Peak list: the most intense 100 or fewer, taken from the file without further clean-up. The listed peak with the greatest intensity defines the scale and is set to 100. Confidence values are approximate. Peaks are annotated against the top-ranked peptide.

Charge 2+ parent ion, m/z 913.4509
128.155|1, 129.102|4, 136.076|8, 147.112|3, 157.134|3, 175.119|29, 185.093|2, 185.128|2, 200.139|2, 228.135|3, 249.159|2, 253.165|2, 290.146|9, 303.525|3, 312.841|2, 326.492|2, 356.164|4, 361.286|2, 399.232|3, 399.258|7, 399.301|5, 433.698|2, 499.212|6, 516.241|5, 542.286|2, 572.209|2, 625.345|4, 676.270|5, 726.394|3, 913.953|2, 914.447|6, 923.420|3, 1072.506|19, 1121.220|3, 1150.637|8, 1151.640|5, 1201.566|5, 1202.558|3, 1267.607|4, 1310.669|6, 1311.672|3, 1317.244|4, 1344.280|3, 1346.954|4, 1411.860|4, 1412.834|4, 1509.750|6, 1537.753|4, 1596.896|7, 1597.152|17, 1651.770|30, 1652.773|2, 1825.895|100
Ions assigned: 175.119 [y1], 290.146 [y2], 356.164 [b3], 399.232 [internal-LRE], 499.212 [y4-NH3], 516.241 [y4], 625.345 [b5], 676.270 [y5], 1072.506 [y9], 1150.637 [b10], 1151.640 [b10 13C], 1201.566 [y10], 1310.669 [b11], 1311.672 [b11 13C], 1651.770 [b14], 1652.773 [b14 13C], 1825.895 [parent]
Putative peptide: [Gln->pyro-Glu]-QMILREPSIVC[Carbamidomethyl]PEDR - firm, 99%
Modifications: cyclisation to pyroglutamate on the N-terminus and carbamidomethylation on C11
Molecular formula: C77H128N22O25S2
Monoisotopic mass: 1824.8862 Da
Share of listed intensity explained: 64%
Cleavages seen: 7 of 14
Precursor neutral mass: 1824.887 Da

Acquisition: The material is from Schistosoma mansoni. Conditions of this sample: material: esophageal fragment; time: adult, 45 days after mouse infection. Digestion protease: trypsin.